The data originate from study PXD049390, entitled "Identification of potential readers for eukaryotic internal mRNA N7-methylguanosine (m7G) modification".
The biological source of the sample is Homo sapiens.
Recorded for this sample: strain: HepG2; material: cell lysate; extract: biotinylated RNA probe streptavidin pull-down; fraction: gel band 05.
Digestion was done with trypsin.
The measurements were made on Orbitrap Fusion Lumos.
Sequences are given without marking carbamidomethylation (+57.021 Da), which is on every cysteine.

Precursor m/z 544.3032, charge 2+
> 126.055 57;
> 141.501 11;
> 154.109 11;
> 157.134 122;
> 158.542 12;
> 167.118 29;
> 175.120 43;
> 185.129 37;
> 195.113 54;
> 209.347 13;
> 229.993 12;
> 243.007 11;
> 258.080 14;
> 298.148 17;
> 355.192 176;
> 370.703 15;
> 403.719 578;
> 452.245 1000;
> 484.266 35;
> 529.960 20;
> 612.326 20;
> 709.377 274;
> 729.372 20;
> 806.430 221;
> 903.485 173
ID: ALPPPQTAHR, 99%
Molecular formula: C48H78N16O13
Calculated monoisotopic mass: 1086.5934 Da
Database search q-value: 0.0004
Taxon: Homo sapiens
Observed mass: 1086.592 Da
Matched peaks: 175.120 is y1, 484.266 is y4, 612.326 is y5, 709.377 is y6, 355.192 is y6(2+), 806.430 is y7, 403.719 is y7(2+), 903.485 is y8, 452.245 is y8(2+), 185.129 is b2, 167.118 is b2-H2O, 157.134 is a2, 195.113 is int PP